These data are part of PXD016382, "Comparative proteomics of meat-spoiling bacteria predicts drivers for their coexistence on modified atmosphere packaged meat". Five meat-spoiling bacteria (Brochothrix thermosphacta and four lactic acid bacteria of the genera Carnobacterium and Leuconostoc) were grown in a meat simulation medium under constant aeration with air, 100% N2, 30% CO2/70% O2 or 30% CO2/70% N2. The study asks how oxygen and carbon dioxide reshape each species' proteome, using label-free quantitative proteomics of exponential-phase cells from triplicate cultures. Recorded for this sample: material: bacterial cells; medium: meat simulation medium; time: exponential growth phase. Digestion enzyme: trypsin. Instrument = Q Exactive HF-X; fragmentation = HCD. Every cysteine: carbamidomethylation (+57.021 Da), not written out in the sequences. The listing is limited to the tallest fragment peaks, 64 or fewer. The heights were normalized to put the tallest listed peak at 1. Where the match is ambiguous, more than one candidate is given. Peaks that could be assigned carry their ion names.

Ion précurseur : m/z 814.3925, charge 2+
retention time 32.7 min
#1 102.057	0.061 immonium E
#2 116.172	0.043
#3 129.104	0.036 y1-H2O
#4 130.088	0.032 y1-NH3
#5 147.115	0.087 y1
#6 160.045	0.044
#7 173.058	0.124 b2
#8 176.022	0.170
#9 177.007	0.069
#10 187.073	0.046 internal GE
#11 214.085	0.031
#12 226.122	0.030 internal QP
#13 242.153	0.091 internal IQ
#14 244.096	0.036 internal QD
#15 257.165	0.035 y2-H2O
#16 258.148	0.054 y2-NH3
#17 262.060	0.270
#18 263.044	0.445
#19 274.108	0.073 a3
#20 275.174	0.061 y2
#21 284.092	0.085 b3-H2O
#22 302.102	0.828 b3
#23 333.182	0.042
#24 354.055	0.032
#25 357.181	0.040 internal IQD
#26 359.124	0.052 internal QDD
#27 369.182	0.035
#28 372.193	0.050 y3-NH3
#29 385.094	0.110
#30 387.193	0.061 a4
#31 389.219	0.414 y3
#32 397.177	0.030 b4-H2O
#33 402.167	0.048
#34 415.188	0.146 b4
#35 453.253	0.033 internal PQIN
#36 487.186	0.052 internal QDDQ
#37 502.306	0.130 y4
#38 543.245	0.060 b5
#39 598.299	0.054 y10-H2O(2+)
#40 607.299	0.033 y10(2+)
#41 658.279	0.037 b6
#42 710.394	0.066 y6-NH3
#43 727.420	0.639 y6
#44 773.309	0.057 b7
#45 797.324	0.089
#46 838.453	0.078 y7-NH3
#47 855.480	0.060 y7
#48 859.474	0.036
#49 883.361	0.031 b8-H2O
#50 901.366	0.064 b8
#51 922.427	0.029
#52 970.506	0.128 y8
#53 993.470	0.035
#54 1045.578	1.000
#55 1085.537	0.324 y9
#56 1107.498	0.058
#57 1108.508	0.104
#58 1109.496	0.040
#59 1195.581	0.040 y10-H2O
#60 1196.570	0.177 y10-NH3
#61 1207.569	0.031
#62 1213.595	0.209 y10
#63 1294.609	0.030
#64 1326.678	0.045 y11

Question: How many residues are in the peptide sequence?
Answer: 14 residues long.

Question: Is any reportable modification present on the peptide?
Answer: No, none.

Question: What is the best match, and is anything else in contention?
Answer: {"DGEIQDDQPQINQK": 0.99}